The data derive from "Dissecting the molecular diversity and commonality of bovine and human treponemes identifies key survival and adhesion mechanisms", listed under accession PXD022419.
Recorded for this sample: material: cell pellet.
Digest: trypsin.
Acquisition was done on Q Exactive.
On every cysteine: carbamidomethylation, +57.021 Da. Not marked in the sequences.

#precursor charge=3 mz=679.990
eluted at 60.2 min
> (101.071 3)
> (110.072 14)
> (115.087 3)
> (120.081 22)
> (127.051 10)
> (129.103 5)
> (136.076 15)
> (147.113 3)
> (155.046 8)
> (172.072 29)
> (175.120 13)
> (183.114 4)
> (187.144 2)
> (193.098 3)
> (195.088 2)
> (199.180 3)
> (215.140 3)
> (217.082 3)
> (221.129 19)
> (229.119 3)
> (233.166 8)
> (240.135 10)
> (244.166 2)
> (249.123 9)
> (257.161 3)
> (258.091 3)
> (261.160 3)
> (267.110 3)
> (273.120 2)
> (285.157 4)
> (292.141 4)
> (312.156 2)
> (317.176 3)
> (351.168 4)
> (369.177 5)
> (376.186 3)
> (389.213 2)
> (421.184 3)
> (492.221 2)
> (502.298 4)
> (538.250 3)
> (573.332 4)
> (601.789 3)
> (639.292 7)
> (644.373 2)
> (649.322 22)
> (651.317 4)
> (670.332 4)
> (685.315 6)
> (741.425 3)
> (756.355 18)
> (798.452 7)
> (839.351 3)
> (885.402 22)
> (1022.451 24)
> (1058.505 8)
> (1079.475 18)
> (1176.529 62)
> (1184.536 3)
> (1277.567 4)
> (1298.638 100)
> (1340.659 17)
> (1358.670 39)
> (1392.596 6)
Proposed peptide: GNITFLDTPGHEAFTMMR
Reliability: very high, 99%
Other contenders: nothing close
Modified residues: none
Calculated mass: 2036.9448 Da
Bonds covered: 12 of 17
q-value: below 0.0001
Precursor neutral mass: 2036.948 Da
Assignments: 110.072 [immonium H], 120.081 [immonium F], 155.046 [b2-NH3], 172.072 [b2], 175.120 [y1], 187.144 [int. IT-CO], 195.088 [int. GH], 215.140 [int. IT], 217.082 [int. DT], 221.129 [int. TF-CO], 229.119 [int. LD], 233.166 [int. FL-CO], 249.123 [int. TF], 257.161 [a3], 261.160 [int. FL], 267.110 [int. HE], 285.157 [b3], 292.141 [int. PGH], 369.177 [b4-NH3], 376.186 [int. FLD], 421.184 [int. PGHE], 492.221 [int. PGHEA], 538.250 [y4], 639.292 [y11^2], 685.315 [y5], 756.355 [y6], 885.402 [y7], 1022.451 [y8], 1079.475 [y9], 1176.529 [y10], 1277.567 [y11], 1392.596 [y12]
Probable co-eluting peptide: KDDFISSIGYDGPAAIVDR, 3+, precursor 680.34. Ions: 389.213 [y3], 502.298 [y4], 573.332 [y5], 644.373 [y6], 741.425 [y7], 798.452 [y8]